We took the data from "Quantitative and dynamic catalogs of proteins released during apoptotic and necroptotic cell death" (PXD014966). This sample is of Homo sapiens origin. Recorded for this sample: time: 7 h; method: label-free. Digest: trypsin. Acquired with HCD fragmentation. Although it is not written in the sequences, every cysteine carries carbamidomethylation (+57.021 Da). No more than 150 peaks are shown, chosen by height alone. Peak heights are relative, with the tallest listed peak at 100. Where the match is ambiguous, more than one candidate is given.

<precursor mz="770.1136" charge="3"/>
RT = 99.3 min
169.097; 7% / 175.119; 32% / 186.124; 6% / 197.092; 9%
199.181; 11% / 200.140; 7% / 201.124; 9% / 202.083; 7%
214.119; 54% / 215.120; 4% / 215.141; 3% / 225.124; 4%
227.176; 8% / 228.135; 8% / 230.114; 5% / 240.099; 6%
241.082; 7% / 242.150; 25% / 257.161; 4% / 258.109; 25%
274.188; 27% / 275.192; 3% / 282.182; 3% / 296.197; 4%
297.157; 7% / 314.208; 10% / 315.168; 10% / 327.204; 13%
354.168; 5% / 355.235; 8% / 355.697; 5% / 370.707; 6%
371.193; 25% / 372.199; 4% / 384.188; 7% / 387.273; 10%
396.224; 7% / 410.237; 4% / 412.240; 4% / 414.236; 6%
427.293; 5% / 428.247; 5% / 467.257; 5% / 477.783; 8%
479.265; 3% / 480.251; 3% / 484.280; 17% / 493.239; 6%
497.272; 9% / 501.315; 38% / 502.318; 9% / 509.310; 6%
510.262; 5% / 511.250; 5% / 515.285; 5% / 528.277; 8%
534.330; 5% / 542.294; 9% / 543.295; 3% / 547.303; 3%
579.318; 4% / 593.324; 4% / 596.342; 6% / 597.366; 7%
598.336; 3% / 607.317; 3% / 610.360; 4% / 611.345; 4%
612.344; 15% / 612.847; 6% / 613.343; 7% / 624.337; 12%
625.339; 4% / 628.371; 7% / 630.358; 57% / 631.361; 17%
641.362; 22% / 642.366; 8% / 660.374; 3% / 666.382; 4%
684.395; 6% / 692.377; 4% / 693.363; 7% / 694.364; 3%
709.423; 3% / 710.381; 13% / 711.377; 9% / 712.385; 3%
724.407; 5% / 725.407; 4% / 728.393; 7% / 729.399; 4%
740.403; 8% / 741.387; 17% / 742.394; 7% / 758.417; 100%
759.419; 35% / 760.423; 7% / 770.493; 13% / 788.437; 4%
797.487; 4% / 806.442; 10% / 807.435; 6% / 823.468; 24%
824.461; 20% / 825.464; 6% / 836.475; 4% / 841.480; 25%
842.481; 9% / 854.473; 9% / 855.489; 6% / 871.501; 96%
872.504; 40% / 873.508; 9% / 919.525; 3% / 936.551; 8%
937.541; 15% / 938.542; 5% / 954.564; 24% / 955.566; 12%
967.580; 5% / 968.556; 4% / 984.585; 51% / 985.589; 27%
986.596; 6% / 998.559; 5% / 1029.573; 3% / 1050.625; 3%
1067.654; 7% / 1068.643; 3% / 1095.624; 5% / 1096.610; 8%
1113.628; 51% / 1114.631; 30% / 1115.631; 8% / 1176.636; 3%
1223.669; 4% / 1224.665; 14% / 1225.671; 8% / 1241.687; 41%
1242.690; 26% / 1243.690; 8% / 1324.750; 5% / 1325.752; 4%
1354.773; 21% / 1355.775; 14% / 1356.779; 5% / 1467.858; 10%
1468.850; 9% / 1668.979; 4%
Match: VNISNISIIIQELLQENIVR
Estimated confidence: near certain, 99%
Modified residues: none
Chemical formula: C102H178N28O32
Monoisotopic mass: 2307.3162 Da
Precursor error: +1.2 ppm
Explained intensity: 81%
Bond coverage: 18 of 19
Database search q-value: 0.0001
Protein match: Pre-mRNA-splicing factor CWC22 homolog (CWC22, Q9HCG8)
Residues whose order the peaks leave open: V1-N2
Fragment ions: 175.119 -> y1, 186.124 -> a2, 197.092 -> b2-17, 199.181 -> int II-28, 200.140 -> int NI-28, 201.124 -> int IS, 202.083 -> int SN, 214.119 -> b2, 215.120 -> b2 isotope, 227.176 -> int II, 228.135 -> int NI, 230.114 -> int QE-28, 240.099 -> int QE-18, 242.150 -> int IQ, 257.161 -> y2-17, 258.109 -> int QE, 274.188 -> y2, 275.192 -> y2 isotope, 296.197 -> int ISI-18, 297.157 -> int NIS-18, 314.208 -> int ISI, 315.168 -> int NIS, 327.204 -> b3, 355.235 -> int IIQ, 370.707 -> y6-18^2, 371.193 -> int IQE, 372.199 -> int IQE isotope, 387.273 -> y3, 396.224 -> b4-18, 414.236 -> b4, 427.293 -> int ISII, 484.280 -> int IIQE, 501.315 -> y4, 502.318 -> y4 isotope, 511.250 -> b5-17, 528.277 -> b5, 612.344 -> y5-18, 613.343 -> y5-18 isotope, 624.337 -> b6-17, 625.339 -> b6-17 isotope, 630.358 -> y5, 631.361 -> y5 isotope, 641.362 -> b6, 642.366 -> b6 isotope, 710.381 -> b7-18, 728.393 -> b7, 729.399 -> b7 isotope, 740.403 -> y6-18, 741.387 -> y6-17, 742.394 -> y6-17 isotope, 758.417 -> y6, 759.419 -> y6 isotope, 760.423 -> y6 2nd isotope, 823.468 -> b8-18, 841.480 -> b8, 842.481 -> b8 isotope, 854.473 -> y7-17, 871.501 -> y7, 872.504 -> y7 isotope, 873.508 -> y7 2nd isotope, 936.551 -> b9-18, 937.541 -> b9-17, 938.542 -> b9-17 isotope, 954.564 -> b9, 955.566 -> b9 isotope, 984.585 -> y8, 985.589 -> y8 isotope, 986.596 -> y8 2nd isotope, 1050.625 -> b10-17, 1067.654 -> b10, 1095.624 -> y9-18, 1096.610 -> y9-17, 1113.628 -> y9, 1114.631 -> y9 isotope, 1115.631 -> y9 2nd isotope, 1223.669 -> y10-18, 1224.665 -> y10-17, 1225.671 -> y10-17 isotope, 1241.687 -> y10, 1242.690 -> y10 isotope, 1243.690 -> y10 2nd isotope, 1324.750 -> b12, 1325.752 -> b12 isotope, 1354.773 -> y11, 1355.775 -> y11 isotope, 1356.779 -> y11 2nd isotope, 1467.858 -> y12, 1468.850 -> y12 isotope